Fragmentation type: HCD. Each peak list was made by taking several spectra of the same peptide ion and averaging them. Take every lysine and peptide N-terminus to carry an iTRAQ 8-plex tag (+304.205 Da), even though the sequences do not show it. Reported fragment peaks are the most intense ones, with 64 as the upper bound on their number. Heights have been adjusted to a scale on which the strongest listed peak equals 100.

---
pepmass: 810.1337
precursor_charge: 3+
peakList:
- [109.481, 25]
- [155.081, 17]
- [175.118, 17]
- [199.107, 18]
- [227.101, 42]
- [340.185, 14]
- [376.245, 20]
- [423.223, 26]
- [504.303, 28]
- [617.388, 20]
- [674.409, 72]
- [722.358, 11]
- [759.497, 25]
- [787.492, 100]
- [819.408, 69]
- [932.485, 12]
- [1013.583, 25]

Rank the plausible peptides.
AQLGLPELTLGVIPGFGGTQR (99%)

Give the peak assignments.
- y1+, 175.12
- y7+, 722.36
- y8+, 819.41
- y9+, 932.49
- b1+, 376.25
- b2+, 504.30
- b3+, 617.39
- b4+, 674.41
- b5+, 787.49
- b7+, 1013.58
- a5+, 759.50
- internal-PG, 155.08
- internal-PE-CO, 199.11
- internal-PE, 227.10
- internal-LPE, 340.19

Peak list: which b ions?
b1, b2, b3, b4, b5 and b7.